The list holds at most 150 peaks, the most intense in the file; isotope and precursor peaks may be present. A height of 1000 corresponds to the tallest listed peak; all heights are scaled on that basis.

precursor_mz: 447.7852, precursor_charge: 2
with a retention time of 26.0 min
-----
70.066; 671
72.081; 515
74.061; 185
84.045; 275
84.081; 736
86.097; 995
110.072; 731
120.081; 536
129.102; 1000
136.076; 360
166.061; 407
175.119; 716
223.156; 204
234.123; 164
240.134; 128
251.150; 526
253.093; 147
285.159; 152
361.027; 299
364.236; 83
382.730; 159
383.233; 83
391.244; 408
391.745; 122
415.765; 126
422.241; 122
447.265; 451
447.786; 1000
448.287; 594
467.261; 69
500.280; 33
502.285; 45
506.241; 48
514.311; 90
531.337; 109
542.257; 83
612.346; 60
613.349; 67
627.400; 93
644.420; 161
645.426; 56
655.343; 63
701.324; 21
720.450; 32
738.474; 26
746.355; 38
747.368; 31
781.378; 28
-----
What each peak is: 175.119 is y_1; 531.337 is y_4; 644.420 is y_5; 391.244 is y_6^2; 251.150 is b_2; 364.236 is b_3; 720.450 is b_6; 514.311 is y_4-17; 627.400 is y_5-17; 382.730 is y_6-17^2; 223.156 is a_2; 447.786 is precursor^2; 72.081 is immonium V; 74.061 is immonium T; 86.097 is immonium L/I; 110.072 is immonium H; 383.233 is y_6-17^2 isotope; 391.745 is y_6^2 isotope; 448.287 is precursor^2 isotope; 645.426 is y_5 isotope
Best hit: IHITVRR (confidence 95%)
Modified residues: none
Formula: C39H71N15O9
Mass error: -0.1 ppm
Share of listed intensity explained: 53%
Bonds covered: 4 of 6
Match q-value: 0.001
Organism: Mus musculus
Measured neutral mass: 893.556 Da
Stretches of unproven order: T4-R6

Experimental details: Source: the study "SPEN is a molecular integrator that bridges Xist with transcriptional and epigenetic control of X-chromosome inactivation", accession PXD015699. Source organism: Mus musculus. Experimental condition: material: nuclear extract; extract: GFP-trap immunoprecipitate. The digestion used trypsin. Note that the data were acquired on Q Exactive HF-X with HCD fragmentation.